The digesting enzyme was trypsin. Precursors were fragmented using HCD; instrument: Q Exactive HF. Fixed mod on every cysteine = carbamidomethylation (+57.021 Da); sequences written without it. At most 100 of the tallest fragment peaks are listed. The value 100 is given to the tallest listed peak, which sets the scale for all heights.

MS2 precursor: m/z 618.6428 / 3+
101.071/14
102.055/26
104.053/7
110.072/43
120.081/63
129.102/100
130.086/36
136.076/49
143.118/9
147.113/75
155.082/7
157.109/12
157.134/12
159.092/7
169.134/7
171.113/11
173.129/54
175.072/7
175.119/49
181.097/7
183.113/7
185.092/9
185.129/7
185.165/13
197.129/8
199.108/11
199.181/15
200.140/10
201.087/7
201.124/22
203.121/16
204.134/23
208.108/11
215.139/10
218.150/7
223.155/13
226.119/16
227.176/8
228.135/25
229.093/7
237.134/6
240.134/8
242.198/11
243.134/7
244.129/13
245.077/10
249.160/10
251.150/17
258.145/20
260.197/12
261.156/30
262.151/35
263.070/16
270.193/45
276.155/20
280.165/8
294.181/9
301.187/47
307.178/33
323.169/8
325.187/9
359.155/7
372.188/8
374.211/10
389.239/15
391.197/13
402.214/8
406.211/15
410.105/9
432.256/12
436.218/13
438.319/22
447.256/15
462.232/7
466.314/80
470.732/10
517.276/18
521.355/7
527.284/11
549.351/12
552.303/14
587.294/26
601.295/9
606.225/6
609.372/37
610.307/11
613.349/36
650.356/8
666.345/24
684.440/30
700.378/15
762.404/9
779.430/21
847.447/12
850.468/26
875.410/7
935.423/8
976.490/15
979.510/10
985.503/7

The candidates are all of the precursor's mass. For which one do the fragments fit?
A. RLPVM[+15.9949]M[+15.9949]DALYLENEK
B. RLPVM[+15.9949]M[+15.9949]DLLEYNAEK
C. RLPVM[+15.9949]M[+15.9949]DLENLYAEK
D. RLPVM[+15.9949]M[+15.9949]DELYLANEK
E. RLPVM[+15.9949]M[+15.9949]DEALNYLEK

Option E. Series b and y, matched ions: 8 for A, 8 for B, 8 for C, 9 for D and 13 for E.

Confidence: 99%
Assigned peaks: imm E at 102.055; imm M at 104.053; y1-H2O+ at 129.102; y1-NH3+ at 130.086; imm Y at 136.076; y1+ at 147.113; b3-H2O++ at 175.119; a2+ at 242.198; y2-H2O+ at 258.145; b2+ at 270.193; y2+ at 276.155; b5++ at 307.178; y3+ at 389.239; internal-LNY at 391.197; internal-M[+15.9949]M[+15.9949]D at 410.105; a4+ at 438.319; internal-ALNY at 462.232; b4+ at 466.314; b5-CH4SO+ at 549.351; y4+ at 552.303; internal-PVM[+15.9949]M[+15.9949]D at 606.225; b5+ at 613.349; y5+ at 666.345; y6-NH3+ at 762.404; y6+ at 779.430; y7+ at 850.468; b7+ at 875.410; y8+ at 979.510
Apparently also in the isolation window: RAPFDLFENK, charge 2, m/z 618.82; its peaks: y2+ at 261.156; b5+ at 587.294; b6+ at 700.378; b7+ at 847.447; b8+ at 976.490